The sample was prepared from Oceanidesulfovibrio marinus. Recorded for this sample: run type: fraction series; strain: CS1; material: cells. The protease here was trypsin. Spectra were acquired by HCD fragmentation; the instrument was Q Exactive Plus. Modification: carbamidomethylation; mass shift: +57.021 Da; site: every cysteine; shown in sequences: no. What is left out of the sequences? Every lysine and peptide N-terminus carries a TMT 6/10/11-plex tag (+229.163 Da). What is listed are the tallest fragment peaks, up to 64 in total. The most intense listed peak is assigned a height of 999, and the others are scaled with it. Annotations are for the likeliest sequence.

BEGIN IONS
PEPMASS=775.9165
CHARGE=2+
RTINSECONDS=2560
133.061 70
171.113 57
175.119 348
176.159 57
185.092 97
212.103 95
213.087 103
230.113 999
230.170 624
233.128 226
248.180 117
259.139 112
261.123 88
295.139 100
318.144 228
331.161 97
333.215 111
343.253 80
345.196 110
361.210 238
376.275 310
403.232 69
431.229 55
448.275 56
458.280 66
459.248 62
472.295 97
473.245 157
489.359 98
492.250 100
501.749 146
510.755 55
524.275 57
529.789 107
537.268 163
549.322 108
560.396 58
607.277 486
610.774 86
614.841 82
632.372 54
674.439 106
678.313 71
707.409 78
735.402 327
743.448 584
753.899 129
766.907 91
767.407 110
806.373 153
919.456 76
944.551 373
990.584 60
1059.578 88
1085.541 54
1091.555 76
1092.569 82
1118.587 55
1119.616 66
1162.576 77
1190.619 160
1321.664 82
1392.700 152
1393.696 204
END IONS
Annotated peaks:
175.119: y(1) +R
632.372: y(6)
944.551: y(9) +AQI
1059.578: y(10) +D
1190.619: y(11) +M
361.210: b(1) +M
492.250: b(2) +M
607.277: b(3) +D
678.313: b(4) +A
806.373: b(5) +Q
919.456: b(6) +I
1162.576: b(9) +TAA
259.139: y(2)-NH3
333.215: a(1)
766.907: p-H2O++
767.407: p-NH3++
230.170: tag ion
Best hit: MMDAQITAALTR [confident, 99%]
Mods: only the fixed ones; Theoretical neutral mass: 1549.8159 Da; Error: +1.6 ppm; Explained intensity: 34%; Precursor neutral mass: 1549.818 Da; Residues whose order the peaks leave open: T7-A9, L10-T11